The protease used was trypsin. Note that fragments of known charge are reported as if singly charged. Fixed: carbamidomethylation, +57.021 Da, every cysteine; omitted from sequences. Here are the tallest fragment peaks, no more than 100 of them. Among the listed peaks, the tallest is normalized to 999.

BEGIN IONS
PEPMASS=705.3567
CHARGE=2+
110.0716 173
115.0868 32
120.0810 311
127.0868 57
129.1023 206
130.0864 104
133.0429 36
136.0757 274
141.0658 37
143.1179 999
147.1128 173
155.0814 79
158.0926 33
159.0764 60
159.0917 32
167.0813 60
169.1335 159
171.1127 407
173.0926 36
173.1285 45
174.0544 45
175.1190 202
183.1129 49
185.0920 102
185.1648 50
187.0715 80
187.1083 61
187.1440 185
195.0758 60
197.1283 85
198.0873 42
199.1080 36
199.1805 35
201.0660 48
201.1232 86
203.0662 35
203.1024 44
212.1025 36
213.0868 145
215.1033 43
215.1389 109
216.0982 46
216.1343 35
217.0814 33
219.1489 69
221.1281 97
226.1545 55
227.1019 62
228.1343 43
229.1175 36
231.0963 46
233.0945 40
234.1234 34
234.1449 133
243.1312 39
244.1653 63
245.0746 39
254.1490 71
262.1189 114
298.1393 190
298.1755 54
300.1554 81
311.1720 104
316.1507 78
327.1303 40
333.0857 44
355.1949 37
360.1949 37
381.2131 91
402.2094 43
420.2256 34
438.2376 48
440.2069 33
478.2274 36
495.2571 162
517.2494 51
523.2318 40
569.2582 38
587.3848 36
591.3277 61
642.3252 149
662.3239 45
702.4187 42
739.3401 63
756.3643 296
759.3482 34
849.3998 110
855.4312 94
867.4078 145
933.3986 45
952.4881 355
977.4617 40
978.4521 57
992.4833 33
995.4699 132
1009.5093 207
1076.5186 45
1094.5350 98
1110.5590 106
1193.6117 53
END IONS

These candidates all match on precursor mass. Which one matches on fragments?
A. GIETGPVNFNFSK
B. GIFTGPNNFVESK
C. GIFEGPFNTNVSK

Option A. Matched b and y ions per candidate: 12 for A, 3 for B and 3 for C.

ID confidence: 99%
Matched peaks: y1 at 147.1128; y2 at 234.1449; y3 at 381.2131; y4 at 495.2571; y5 at 642.3252; y6 at 756.3643; y7 at 855.4312; y8 at 952.4881; y9 at 1009.5093; y10 at 1110.5590; b2 at 171.1127; b3 at 300.1554; y1-H2O at 129.1023; y1-NH3 at 130.0864; y2-H2O at 216.1343; y4-NH3 at 478.2274; y6-NH3 at 739.3401; y9-NH3 at 992.4833; a2 at 143.1179; internal-GP-CO at 127.0868; internal-TG-H2O at 141.0658; internal-GP at 155.0814; internal-TG at 159.0764; internal-PV-CO at 169.1335; internal-PV at 197.1283; internal-ET-CO at 203.1024; internal-ET-H2O at 213.0868; internal-ET at 231.0963; internal-NF-CO at 234.1234; internal-GPV at 254.1490; internal-NF at 262.1189; internal-PVN at 311.1720; internal-TGPV at 355.1949; internal-NFNF at 523.2318; F immonium at 120.0810